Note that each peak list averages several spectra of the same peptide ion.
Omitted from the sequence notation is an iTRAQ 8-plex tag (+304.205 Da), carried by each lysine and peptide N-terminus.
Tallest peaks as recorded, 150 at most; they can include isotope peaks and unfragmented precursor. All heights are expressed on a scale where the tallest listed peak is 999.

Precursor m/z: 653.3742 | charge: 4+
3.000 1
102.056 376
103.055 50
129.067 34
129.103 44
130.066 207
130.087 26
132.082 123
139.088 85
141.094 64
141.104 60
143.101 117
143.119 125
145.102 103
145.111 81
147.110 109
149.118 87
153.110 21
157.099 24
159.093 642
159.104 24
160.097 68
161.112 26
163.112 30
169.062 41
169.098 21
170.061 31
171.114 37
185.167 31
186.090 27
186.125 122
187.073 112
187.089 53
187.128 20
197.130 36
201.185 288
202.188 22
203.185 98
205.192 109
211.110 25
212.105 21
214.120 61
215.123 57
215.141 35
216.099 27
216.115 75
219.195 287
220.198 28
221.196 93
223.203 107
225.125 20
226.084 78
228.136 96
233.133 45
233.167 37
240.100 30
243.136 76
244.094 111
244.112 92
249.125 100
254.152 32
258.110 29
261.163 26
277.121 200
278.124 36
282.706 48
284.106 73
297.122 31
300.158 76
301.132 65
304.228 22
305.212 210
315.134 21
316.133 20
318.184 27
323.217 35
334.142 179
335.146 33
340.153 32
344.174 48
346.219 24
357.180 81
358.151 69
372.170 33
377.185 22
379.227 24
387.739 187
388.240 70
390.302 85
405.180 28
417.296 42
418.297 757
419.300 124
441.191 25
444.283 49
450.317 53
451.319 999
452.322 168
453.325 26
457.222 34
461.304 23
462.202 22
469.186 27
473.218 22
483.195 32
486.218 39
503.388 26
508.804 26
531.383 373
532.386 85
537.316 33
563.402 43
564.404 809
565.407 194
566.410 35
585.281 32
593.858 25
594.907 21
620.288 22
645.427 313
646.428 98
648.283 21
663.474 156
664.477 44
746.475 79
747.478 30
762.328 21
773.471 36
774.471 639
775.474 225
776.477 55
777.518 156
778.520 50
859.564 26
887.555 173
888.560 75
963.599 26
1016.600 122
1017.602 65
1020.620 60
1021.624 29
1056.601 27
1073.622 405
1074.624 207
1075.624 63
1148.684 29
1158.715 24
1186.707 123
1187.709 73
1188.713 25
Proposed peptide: IINELEGIFEGAGWNVIK
Assignment confidence: very strong
Mods: only the fixed ones | Molecular formula: C107[13C]14H192N28[15N]2O33 | Share of listed intensity explained: 74% | Backbone bonds with an ion: 15 of 17 | Order taken from the database: F9-E10, G11-A12
Annotation: 451.319 y1; 564.404 y2; 418.297 b1; 159.093 imm. W; 774.471 b4; 1073.622 b7; 102.056 imm. E; 531.383 b2; 645.427 b3; 775.474 b4+i; 305.212 intact tag; 1074.624 b7+i; 277.121 internal FE; 565.407 y2+i; 334.142 internal FEG; 887.555 b5; 452.322 y1+i; 663.474 y3; 777.518 y4; 143.119 internal GI-CO; 419.300 b1+i; 1186.707 b8; 1016.600 b6; 186.125 internal NV-CO; 187.073 internal EG; 244.094 internal NE; 249.125 internal FE-CO; 646.428 b3+i; 228.136 internal IN; 244.112 internal GW; 390.302 a1; 532.386 b2+i; 357.180 internal INE; 746.475 a4; 226.084 internal NE-H2O; 300.158 internal LEG; 243.136 internal EL; 888.560 b5+i; 216.115 internal GW-CO; 1187.709 b8+i; 358.151 internal GWN; 160.097 imm. W+i; 1017.602 b6+i; 301.132 internal WN; 1075.624 b7+2i; 214.120 internal NV; 1020.620 y6; 776.477 b4+2i; 778.520 y4+i; 282.706 y2²⁺; 664.477 y3+i; 169.062 internal EG-H2O; 486.218 internal NELE; 171.114 internal GI; 233.167 internal IF-CO; 278.124 internal FE+i; 215.141 internal EL-CO; 566.410 y2+2i; 457.222 internal GWNV; 129.067 internal GA; 335.146 internal FEG+i; 372.170 internal GAGW; 747.478 a4+i; 240.100 internal EGA-H2O; 1021.624 y6+i; 258.110 internal EGA; 1148.684 y8; 405.180 internal FEGA; 1056.601 b7-NH3; 186.090 internal GAG; 318.184 internal GIF; 216.099 internal NE-CO; 503.388 a2; 859.564 a5; 453.325 y1+2i; 261.163 internal IF; 963.599 y5; 1188.713 b8+2i; 1158.715 a8; 315.134 internal EGAG; 225.125 internal EL-H2O; 316.133 internal FEG-H2O; 187.128 internal NV-CO+i

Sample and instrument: The sample was taken from Escherichia coli. The spectra were recorded with HCD fragmentation.